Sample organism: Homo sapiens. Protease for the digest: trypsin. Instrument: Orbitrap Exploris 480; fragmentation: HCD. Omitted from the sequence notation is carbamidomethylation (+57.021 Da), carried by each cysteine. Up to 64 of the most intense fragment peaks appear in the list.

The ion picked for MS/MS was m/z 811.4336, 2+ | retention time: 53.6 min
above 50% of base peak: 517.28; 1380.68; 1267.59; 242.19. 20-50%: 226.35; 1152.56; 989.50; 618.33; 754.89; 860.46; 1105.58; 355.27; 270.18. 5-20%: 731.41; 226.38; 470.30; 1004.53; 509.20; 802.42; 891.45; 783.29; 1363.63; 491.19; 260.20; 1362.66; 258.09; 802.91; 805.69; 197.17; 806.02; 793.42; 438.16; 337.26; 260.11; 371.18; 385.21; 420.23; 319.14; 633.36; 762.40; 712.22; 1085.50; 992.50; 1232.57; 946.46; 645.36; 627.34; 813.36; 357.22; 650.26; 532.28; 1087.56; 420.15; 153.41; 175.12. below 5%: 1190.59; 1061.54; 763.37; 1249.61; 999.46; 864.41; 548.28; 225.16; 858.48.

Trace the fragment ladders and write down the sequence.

Neutral mass 1620.853 Da (precursor m/z 811.4336, 2+).

y ions read from the C-terminal end; the starting point is water plus a proton (19.018):
y2 260.20: +241.18 = a gap that fits K + L/I (order open)
y3 420.23: +160.03 = C(+57.02)
y4 517.28: +97.05 = P
y5 618.33: +101.05 = T
y6 731.41: +113.08 = L/I
y7 860.46: +129.05 = E
y8 989.50: +129.04 = E
y9 1152.56: +163.06 = Y
y10 1267.59: +115.03 = D
y11 1380.68: +113.09 = L/I
MH+ - last y ion: 241.18 = a gap that fits K + L/I (order open)

b-ion series, N-terminus onward, starting at 1.007 (a proton):
b2 242.19: +241.18 = a gap that fits K + L/I (order open)
b3 355.27: +113.08 = L/I
b4 470.30: +115.03 = D
b5 633.36: +163.06 = Y
b6 762.40: +129.04 = E
b7 891.45: +129.05 = E
b8 1004.53: +113.08 = L/I
b9 1105.58: +101.05 = T
b11 1362.66: +257.08 = a gap that fits C(+57.02) + P (order open)
MH+ minus water minus the last b ion: 241.19 = a gap that fits K + L/I (order open)

Putting the steps together: [241.18 Da]LDYEELTPC[241.18 Da]. This is not a full sequence. Each L may be isoleucine.

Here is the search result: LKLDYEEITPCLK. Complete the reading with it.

Gap 241.18 -> LK (241.179)
Gap 241.18 -> LK (241.179)
Calculated mass 1620.843 Da; observed 1620.853 Da.

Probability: 0.99
Annotated peaks:
m/z 260.20: y2+
m/z 420.23: y3+
m/z 517.28: y4+
m/z 618.33: y5+
m/z 731.41: y6+
m/z 860.46: y7+
m/z 989.50: y8+
m/z 1152.56: y9+
m/z 1267.59: y10+
m/z 1380.68: y11+
m/z 754.89: y12++
m/z 242.19: b2+
m/z 355.27: b3+
m/z 470.30: b4+
m/z 633.36: b5+
m/z 762.40: b6+
m/z 891.45: b7+
m/z 1004.53: b8+
m/z 1105.58: b9+
m/z 1362.66: b11+
m/z 225.16: b2-NH3+
m/z 337.26: b3-H2O+
m/z 1087.56: b9-H2O+
m/z 802.42: parent-H2O++
m/z 258.09: int PC
m/z 357.22: int KLD
m/z 371.18: int PCL